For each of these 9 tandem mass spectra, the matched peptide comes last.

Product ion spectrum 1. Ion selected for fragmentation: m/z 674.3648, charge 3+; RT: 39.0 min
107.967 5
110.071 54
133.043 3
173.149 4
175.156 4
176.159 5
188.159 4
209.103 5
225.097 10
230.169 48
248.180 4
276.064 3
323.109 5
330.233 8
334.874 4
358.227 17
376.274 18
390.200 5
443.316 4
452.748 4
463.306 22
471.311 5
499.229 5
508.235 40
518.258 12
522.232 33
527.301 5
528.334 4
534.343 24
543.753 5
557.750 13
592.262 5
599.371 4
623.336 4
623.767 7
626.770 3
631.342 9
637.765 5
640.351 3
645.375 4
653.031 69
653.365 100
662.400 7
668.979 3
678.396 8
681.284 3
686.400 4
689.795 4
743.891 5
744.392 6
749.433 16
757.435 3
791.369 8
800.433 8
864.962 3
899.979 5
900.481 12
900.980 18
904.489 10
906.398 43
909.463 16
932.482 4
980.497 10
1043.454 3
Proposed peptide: (tmt)-QLGASAM(ox)GRPEGSSAK(tmt)
Est. probability: 0.98
Could also be: none found
Elemental formula: C78[13C]8H147N23[15N]2O28S | Error: -2.5 ppm | Species: Mus musculus
Fragment annotation: parent-CH4SO^3 13C 653.37, parent-CH4SO^3 653.03, whole tag 230.17, y3 534.34, y1 376.27, b1 358.23, a1 330.23, y5 678.40, b2 471.31, b4 599.37, y7^2 452.75, a2 443.32, b3 528.33, b5 686.40, b6 757.44

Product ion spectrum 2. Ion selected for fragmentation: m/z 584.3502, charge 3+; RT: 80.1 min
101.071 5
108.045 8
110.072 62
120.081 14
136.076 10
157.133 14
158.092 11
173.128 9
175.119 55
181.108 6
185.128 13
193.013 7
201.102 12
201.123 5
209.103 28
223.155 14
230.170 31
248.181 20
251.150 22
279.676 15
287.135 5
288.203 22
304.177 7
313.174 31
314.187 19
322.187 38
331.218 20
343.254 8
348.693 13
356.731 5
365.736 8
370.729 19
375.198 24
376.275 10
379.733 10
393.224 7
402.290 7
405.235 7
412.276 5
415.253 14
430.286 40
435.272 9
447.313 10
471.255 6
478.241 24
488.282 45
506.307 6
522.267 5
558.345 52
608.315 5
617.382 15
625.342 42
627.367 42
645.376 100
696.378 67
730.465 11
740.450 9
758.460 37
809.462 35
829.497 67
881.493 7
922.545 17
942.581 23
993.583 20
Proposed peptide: (tmt)-TVQSIALLAHLAER
Est. probability: 0.99
Could also be: none found
Elemental formula: C75[13C]4H136N21[15N]O22 | Error: -0.9 ppm | Species: Mus musculus
Fragment annotation: b4 645.38, y6 696.38, b6 829.50, imm(H) 110.07, y1 175.12, b3 558.35, y4 488.28, b4-H2O 627.37, y5 625.34, b2 430.29, int. LAH 322.19, b5 758.46, y7 809.46, y5^2 313.17, whole tag 230.17, int. AH 209.10, y3 375.20, b7 942.58, int. HL 251.15, y9 993.58, b1 331.22, y8 922.55, a4 617.38, int. HL-CO 223.16, int. IA-CO 157.13, y6^2 348.69, int. IA 185.13, y1-NH3 158.09, a5 730.47, int. LLAH 435.27, b5-H2O 740.45, int. SI-CO 173.13, a2 402.29, y7^2 405.24, int. AHLA 393.22, y4-NH3 471.26, int. AH-CO 181.11, y5-NH3 608.32, b2-H2O 412.28, imm(Q) 101.07, y2-NH3 287.14, int. SI 201.12

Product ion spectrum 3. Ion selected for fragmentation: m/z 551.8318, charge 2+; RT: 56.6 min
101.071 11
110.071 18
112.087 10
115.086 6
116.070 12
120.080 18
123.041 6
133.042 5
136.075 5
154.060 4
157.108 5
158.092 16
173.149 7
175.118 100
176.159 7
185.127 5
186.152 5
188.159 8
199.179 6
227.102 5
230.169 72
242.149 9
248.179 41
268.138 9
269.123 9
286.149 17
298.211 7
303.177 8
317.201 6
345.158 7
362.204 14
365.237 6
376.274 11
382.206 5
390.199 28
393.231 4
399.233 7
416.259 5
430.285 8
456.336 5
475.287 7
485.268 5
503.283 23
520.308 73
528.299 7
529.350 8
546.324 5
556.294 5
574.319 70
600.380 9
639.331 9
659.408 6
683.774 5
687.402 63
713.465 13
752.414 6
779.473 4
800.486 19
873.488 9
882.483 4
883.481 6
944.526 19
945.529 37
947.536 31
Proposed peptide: (tmt)-C(cam)LALLQR
Est. probability: 0.99
Could also be: none found
Elemental formula: C45[13C]4H88N13[15N]O12S | Error: -3.7 ppm | Species: Mus musculus
Fragment annotation: y1 175.12, whole tag 230.17, b3 574.32, b4 687.40, b1 390.20, b2 503.28, b5 800.49, y2-NH3 286.15, y1-NH3 158.09, a1 362.20, y6 713.47, imm(Q) 101.07, imm(R-NH3) 112.09, y5 600.38, int. LQ 242.15, y2 303.18, y3-NH3 399.23, int. LAL 298.21, a2 475.29, a4 659.41, b2-H2O 485.27, y1-H2O 157.11, imm(C(cam)) 133.04, a3 546.32, y3 416.26, int. LA 185.13

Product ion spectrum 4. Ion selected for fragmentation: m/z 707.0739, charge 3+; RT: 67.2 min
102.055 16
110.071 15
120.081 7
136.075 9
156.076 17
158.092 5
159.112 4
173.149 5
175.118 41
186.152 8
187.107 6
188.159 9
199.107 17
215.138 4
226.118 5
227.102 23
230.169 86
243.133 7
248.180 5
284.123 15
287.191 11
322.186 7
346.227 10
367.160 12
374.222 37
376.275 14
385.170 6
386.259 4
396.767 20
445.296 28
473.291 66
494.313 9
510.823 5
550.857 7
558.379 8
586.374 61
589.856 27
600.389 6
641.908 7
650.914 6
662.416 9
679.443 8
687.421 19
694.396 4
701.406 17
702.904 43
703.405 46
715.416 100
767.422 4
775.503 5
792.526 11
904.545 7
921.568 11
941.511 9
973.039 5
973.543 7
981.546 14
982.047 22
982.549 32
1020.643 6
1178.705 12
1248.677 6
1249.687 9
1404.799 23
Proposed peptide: (tmt)-GSVLEPEGTVEIK(tmt)FR
Est. probability: 0.99
Could also be: none found
Elemental formula: C90[13C]8H161N21[15N]2O28 | Error: -4.3 ppm | Species: Mus musculus
Fragment annotation: b5 715.42, whole tag 230.17, b3 473.29, b4 586.37, y10^2 13C 703.41, y10^2 702.90, y1 175.12, b2 374.22, a3 445.30, y8^2 589.86, y10 1404.80, int. EP 227.10, y4^2 396.77, a5 687.42, int. EP-CO 199.11, parent-NH3^3 701.41, imm(E) 102.06, int. PEG 284.12, y8 1178.71, y5 921.57, b1 287.19, y4 792.53, a2 346.23, b7 941.51, y3-NH3 662.42, a4 558.38, y3 679.44, y2 322.19, y5-NH3 904.55, int. LE 243.13, imm(F) 120.08, int. PEGT 385.17, y6 1020.64, int. EIK(tmt) 600.39, int. SV 187.11, y6^2 510.82, y1-NH3 158.09, y4-NH3 775.50, int. SV-CO 159.11, y10-NH3^2 694.40, y11^2 767.42, int. LE-CO 215.14

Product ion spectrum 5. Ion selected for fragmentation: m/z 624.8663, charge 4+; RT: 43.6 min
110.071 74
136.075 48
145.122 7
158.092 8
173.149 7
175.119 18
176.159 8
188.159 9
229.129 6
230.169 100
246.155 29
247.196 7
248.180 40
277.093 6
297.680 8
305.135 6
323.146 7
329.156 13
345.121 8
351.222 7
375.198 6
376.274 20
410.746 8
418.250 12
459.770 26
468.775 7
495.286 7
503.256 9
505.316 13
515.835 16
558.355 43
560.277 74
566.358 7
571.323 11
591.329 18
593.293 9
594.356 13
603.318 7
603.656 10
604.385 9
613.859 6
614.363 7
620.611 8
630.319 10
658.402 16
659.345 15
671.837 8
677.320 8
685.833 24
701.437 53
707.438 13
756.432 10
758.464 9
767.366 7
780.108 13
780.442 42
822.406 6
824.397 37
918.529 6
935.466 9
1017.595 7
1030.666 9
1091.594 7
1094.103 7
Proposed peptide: (tmt)-STYQDK(tmt)PSTPAEK(tmt)K(tmt)
Est. probability: 0.90
Could also be: none found
Elemental formula: C100[13C]16H190N22[15N]4O33 | Error: -1.8 ppm | Species: Mus musculus
Fragment annotation: whole tag 230.17, imm(Y) 136.08, y9^3 558.36, b5 824.40, y1 376.27, b6^2 591.33, y5^2 515.84, y8^2 658.40, b2 418.25, y5 1030.67, parent-NH3^4 620.61, y6^2 566.36

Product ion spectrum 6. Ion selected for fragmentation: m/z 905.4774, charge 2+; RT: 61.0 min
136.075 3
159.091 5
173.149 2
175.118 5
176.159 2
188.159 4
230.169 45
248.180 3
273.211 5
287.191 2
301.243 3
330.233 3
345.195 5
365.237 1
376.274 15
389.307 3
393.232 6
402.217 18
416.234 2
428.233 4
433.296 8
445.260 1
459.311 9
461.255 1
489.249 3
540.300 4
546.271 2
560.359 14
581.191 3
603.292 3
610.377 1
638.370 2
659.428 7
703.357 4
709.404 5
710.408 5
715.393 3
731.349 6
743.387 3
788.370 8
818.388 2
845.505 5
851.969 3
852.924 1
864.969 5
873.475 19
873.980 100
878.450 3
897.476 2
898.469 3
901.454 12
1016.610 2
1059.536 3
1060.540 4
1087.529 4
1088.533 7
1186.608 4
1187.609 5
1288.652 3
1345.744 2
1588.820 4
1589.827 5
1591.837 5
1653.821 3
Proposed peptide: (tmt)-GDSGGQGLWVTM(ox)K(tmt)
Est. probability: 0.99
Could also be: none found
Elemental formula: C73[13C]8H130N18[15N]2O24S | Error: -5.2 ppm | Species: Mus musculus
Fragment annotation: whole tag 230.17, parent-CH4SO^2 873.48, b2 402.22, y1 376.27, y3-CH4SO 560.36, b8 901.45, y2-CH4SO 459.31, b7 788.37, y4-CH4SO 659.43, b6 731.35, imm(W) 159.09, b10 13C 1187.61, y5-CH4SO 845.51, b9 1087.53, a6 703.36, b10 1186.61, a9 1059.54, b5 603.29, b3 489.25, b1 287.19, b4 546.27, a3 461.26

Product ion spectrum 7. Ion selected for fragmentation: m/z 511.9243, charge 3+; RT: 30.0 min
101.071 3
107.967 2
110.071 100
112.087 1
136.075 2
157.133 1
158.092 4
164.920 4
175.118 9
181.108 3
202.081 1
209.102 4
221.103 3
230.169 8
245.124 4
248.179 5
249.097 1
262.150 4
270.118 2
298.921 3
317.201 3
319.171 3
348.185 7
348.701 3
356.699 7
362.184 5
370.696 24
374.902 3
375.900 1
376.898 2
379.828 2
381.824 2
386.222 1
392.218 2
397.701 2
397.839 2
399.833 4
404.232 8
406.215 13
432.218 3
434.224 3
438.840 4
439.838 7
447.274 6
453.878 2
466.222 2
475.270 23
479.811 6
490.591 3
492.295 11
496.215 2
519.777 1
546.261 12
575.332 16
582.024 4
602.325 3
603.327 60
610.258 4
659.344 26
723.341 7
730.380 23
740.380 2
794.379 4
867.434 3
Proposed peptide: (tmt)-SSAQHALNSM(ox)SR
Est. probability: 0.99
Could also be: none found
Elemental formula: C58[13C]4H105N20[15N]O22S | Error: -3.7 ppm | Species: Mus musculus
Fragment annotation: imm(H) 110.07, b4 603.33, y6-CH4SO 659.34, b5^2 370.70, b3 475.27, y7-CH4SO 730.38, a4 575.33, b6^2 406.22, y5-CH4SO 546.26, y1 175.12, whole tag 230.17, b2 404.23, y6 723.34, a3 447.27, b5-NH3^2 362.18, y7 794.38, y5 610.26, y1-NH3 158.09, int. HA 209.10, y2-NH3 245.12, y2 262.15, int. HA-CO 181.11, y4-CH4SO 432.22, y8-CH4SO^2 434.22, imm(Q) 101.07, b1 317.20, y8-CH4SO 867.43, parent-CH4SO^3 490.59, b5 740.38, y4 496.22, y8^2 466.22, b8^2 519.78, imm(R-NH3) 112.09, int. NS 202.08, b2-H2O 386.22

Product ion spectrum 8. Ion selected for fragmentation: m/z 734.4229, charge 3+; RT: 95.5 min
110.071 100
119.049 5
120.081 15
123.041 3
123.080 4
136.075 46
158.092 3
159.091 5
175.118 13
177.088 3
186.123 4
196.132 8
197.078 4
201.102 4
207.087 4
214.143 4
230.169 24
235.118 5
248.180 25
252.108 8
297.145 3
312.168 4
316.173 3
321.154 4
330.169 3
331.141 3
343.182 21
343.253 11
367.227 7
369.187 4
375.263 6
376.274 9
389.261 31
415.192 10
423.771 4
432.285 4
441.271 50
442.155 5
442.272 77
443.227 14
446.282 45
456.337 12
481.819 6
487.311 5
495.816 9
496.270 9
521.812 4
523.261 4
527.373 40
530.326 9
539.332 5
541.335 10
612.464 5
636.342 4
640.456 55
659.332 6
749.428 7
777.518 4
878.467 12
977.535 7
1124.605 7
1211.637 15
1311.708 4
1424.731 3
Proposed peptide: (tmt)-LLALHNVSFVELLNAYR
Est. probability: 0.99
Could also be: none found
Elemental formula: C100[13C]4H166N25[15N]O26 | Error: -4.6 ppm | Species: Mus musculus
Fragment annotation: imm(H) 110.07, b4 640.46, imm(Y) 136.08, b6^2 446.28, b3 527.37, b5^2 389.26, whole tag 230.17, y10 1211.64, imm(F) 120.08, y1 175.12, y7 878.47, b2 456.34, b1 343.25, b8-H2O^2 530.33, b7^2 495.82, int. HN 252.11, y9 1124.61, y8 977.54, y6 749.43, a4 612.46, b8^2 539.33, y5 636.34, b5 777.52, y4 523.26, y2-NH3 321.15, y1-NH3 158.09

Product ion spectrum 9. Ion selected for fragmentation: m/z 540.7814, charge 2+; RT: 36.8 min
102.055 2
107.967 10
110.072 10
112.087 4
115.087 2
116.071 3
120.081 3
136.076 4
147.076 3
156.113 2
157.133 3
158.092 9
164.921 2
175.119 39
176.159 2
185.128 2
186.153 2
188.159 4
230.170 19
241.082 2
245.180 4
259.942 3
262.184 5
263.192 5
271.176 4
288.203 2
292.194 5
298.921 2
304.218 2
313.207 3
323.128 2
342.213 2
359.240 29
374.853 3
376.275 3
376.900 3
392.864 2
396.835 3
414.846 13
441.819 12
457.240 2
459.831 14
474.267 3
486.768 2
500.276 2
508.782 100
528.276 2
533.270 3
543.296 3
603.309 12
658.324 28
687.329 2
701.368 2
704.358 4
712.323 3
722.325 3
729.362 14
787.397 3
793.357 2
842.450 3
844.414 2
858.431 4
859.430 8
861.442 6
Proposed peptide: (tmt)-M(ox)TEDALR
Est. probability: 0.99
Could also be: none found
Elemental formula: C41[13C]4H78N11[15N]O16S | Error: -0.1 ppm | Species: Mus musculus
Fragment annotation: parent-CH4SO^2 508.78, y1 175.12, y3 359.24, b4-CH4SO 658.32, whole tag 230.17, b5-CH4SO 729.36, y5 603.31, y1-NH3 158.09, y2-NH3 271.18, imm(R-NH3) 112.09, y6 704.36, b3-CH4SO 543.30, b4 722.33, y4 474.27, b6-CH4SO 842.45, y6-NH3 687.33, imm(E) 102.06, y3-NH3 342.21, b5 793.36, y2 288.20, y4-NH3 457.24

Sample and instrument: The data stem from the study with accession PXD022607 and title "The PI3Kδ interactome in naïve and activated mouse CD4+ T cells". Biological source: Mus musculus. Streptavidin pull-down of p110δ-AviTag or control from lysates; in-gel trypsin digestion; TMT10plex labelling; high-pH reversed-phase fractionation; nLC-MS/MS on Q Exactive Plus with HCD. Experimental condition: material: CD4+ T cell blasts; extract: streptavidin affinity purification; mixed: p110δ-AviTag vs control pull-down, unstimulated vs TCR-stimulated. The peptides come from proteins digested with trypsin. Acquisition details: instrument Q Exactive Plus, fragmentation HCD.